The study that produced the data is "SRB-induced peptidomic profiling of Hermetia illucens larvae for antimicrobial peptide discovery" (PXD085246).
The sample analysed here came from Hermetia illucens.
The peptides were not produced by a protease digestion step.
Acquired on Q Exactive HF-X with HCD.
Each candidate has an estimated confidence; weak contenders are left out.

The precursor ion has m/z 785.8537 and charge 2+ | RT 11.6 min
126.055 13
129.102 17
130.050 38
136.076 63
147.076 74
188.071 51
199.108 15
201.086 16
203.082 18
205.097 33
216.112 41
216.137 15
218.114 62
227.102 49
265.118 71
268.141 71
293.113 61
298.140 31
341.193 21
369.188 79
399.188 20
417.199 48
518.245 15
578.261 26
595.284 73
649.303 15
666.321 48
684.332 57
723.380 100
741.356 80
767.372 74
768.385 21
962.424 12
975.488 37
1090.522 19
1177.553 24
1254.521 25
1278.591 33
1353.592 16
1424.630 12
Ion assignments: 130.050 = y1-NH3, 136.076 = immonium Y, 147.076 = y1, 201.086 = y2-NH3, 218.114 = y2, 265.118 = a2, 293.113 = b2, 975.488 = y9, 1090.522 = y10, 1177.553 = y11, 1254.521 = b11, 1278.591 = y12, 1353.592 = b12, 1424.630 = b13
Rank 1: YETSDGTSRQEVAQ (0.99)
Monoisotopic mass: 1569.6907 Da
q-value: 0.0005
Source protein: Uncharacterized protein (HERILL_LOCUS6162, A0A7R8ULQ9)
Position in protein: 44-57
Neutral mass: 1569.693 Da
Order not fixed by the main ion series: Y1-E2, G6-E11